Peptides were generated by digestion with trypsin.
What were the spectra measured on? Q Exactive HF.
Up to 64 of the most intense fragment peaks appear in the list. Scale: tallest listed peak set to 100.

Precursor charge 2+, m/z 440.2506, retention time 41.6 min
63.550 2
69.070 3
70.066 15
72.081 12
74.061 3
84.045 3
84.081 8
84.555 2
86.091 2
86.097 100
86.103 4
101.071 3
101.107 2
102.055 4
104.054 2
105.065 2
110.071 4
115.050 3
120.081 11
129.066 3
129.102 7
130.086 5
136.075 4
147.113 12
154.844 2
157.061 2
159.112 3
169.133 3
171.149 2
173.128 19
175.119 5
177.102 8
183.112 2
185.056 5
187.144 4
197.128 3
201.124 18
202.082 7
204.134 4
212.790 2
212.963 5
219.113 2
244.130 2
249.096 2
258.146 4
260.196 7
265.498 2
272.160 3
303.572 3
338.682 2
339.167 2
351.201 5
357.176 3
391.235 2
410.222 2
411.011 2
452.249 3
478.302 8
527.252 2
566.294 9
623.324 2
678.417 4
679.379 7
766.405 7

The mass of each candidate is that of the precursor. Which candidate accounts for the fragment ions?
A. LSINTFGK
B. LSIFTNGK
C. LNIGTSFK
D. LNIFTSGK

Option A. Matched b and y fragment ions: 8 for A, 6 for B, 2 for C and 3 for D.

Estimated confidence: 99%
Peak annotations: imm(T) at 74.061, imm(K-NH3) at 84.081, imm(L/I) at 86.097, imm(K) at 101.107, imm(F) at 120.081, y1-H2O at 129.102, y1-NH3 at 130.086, y1 at 147.113, a2 at 173.128, b2-H2O at 183.112, b2 at 201.124, y2 at 204.134, y3 at 351.201, y4 at 452.249, y5 at 566.294, y6 at 679.379, y7 at 766.405